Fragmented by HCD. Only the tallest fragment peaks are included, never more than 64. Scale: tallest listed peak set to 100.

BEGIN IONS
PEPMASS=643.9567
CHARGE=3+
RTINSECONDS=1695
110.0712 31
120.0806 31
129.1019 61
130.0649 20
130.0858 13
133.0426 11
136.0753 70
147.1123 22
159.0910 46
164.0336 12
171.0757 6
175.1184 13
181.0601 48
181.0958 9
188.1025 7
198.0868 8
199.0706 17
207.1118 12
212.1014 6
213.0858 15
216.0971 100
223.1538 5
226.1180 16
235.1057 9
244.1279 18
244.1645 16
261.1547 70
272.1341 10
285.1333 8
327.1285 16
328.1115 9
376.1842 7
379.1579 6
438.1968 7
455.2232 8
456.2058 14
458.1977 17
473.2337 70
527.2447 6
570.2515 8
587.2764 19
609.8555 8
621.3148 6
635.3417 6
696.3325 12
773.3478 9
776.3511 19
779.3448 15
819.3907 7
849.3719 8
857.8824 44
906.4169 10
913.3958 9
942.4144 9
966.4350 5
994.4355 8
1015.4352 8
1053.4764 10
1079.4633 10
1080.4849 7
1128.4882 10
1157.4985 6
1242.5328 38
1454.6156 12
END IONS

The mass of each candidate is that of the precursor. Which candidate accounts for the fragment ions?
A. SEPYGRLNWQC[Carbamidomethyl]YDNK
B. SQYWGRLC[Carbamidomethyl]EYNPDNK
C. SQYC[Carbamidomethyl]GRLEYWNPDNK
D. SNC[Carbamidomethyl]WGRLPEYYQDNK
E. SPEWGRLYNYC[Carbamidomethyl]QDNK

Select C (SQYC[Carbamidomethyl]GRLEYWNPDNK). The b and y ion matches total 3 for A, 9 for B, 13 for C, 3 for D and 3 for E.

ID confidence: high
Fragment assignments: 129.1019: y1-H2O; 130.0858: y1-NH3; 133.0426: imm(C(cam)); 136.0753: imm(Y); 147.1123: y1; 159.0910: imm(W); 188.1025: a2; 198.0868: b2-H2O; 199.0706: b2-NH3; 212.1014: internal-NP; 213.0858: internal-PD; 216.0971: b2; 244.1279: y2-NH3; 261.1547: y2; 285.1333: y5-H2O++; 327.1285: internal-NPD; 376.1842: y3; 379.1579: b3; 455.2232: y4-H2O; 456.2058: y4-NH3; 473.2337: y4; 570.2515: y5-NH3; 587.2764: y5; 696.3325: y11++; 773.3478: y6; 776.3511: y12++; 849.3719: y13-NH3++; 857.8824: y13++; 913.3958: y14-NH3++; 994.4355: b8; 1157.4985: b9